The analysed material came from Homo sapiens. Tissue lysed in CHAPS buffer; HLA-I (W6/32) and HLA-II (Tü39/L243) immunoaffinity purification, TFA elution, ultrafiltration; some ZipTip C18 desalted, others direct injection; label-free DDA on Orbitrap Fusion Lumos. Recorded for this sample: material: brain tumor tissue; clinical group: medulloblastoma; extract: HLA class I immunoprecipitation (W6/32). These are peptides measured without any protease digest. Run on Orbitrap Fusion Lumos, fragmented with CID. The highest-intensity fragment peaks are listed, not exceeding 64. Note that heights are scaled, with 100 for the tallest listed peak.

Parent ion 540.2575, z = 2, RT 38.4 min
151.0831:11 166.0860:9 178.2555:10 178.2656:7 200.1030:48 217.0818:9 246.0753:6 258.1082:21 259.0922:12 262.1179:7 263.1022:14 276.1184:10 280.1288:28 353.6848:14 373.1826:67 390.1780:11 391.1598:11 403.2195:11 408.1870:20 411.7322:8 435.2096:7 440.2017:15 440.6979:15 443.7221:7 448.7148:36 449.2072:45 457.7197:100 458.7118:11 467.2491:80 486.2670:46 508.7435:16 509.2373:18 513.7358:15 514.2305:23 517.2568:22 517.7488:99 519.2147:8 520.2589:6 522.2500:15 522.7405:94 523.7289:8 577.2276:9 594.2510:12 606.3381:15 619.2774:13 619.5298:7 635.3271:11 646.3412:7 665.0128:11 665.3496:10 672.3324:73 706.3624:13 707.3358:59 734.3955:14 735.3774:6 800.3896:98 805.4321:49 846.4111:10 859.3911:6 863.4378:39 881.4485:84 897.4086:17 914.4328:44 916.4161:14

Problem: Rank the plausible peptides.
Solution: SERLGEQNF
Certainty: 99%

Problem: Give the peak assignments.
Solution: 457.7197 b8++; 800.3896 b7; 672.3324 b6; 373.1826 b3; 707.3358 y6; 486.2670 b4; 449.2072 b8-NH3++; 914.4328 b8; 863.4378 y7; 448.7148 b8-H2O++; 280.1288 y2; 258.1082 int(EQ); 408.1870 y3; 897.4086 b8-NH3; 263.1022 y2-NH3; 594.2510 y5; 390.1780 y3-H2O; 391.1598 y3-NH3; 846.4111 y7-NH3; 166.0860 y1; 217.0818 b2; 577.2276 y5-NH3; 519.2147 y4-H2O; 262.1179 y2-H2O